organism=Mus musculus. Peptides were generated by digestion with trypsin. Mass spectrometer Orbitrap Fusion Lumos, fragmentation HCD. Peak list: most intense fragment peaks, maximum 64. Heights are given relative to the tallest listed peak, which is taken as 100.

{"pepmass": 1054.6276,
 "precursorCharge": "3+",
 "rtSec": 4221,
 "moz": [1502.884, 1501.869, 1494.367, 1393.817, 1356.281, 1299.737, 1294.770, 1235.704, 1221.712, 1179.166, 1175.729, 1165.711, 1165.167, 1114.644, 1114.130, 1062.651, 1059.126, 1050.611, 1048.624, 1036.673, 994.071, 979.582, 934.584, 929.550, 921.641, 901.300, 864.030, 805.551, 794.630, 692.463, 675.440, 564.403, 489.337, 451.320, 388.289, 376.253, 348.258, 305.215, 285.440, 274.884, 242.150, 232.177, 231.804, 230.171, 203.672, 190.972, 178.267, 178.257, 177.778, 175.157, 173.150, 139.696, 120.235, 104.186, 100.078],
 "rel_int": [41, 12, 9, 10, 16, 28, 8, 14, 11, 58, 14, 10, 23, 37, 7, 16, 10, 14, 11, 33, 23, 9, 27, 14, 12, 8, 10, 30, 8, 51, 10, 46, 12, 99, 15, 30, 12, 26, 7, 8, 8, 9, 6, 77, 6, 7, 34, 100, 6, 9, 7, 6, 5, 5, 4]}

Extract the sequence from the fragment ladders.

The uncharged mass of the precursor at m/z 1054.6276 (3+) is 3160.861 Da.

Series: y; read from: C-terminus; start: water plus a proton (19.018):
y1 451.320: +432.302 = K(+304.21)
y2 564.403: +113.083 = L/I
y3 692.463: +128.060 = Q
y4 805.551: +113.088 = L/I
y5 934.584: +129.033 = E
y6 1062.651: +128.067 = Q
y7 1175.729: +113.078 = L/I
Whole peptide (MH+) minus the last y ion: 1986.14 = an open gap

From a start of one proton (1.007), the b ions read from the N-terminal end:
b1 376.253: +375.246 = A with the terminal +304.21
b2 489.337: +113.084 = L/I
b3 921.641: +432.304 = K(+304.21)
b4 1036.673: +115.032 = D
b5 1165.711: +129.038 = E

Between the cleavages of b 1165.711 and y 1175.729, by the precursor mass: 821.44 = an open gap

Combined: (tmtpro)-ALK(tmtpro)DE<821.44>LQELQLK(tmtpro). These steps give only the mass of each gap. I and L are not distinguished.

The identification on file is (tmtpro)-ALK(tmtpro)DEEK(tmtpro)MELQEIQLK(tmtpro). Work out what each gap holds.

821.44: EK(tmtpro)ME, 821.428 by calculation
The whole peptide comes to 3160.852 Da, against 3160.861 measured.

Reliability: 0.99
Interpreted peaks: y1 451.320 | y2 564.403 | y3 692.463 | y4 805.551 | y5 934.584 | y6 1062.651 | y7 1175.729 | y15 2+ 1393.817 | b1 376.253 | b2 489.337 | b3 921.641 | b4 1036.673 | b5 1165.711 | b7 2+ 864.030 | b8 2+ 929.550 | b9 2+ 994.071 | b10 2+ 1050.611 | b11 2+ 1114.644 | b12 2+ 1179.166 | b13 2+ 1235.704 | b14 2+ 1299.737 | b15 2+ 1356.281 | y3-NH3 675.440 | a1 348.258 | parent-H2O 3+ 1048.624 | internal-LQ 242.150 | whole tag 305.215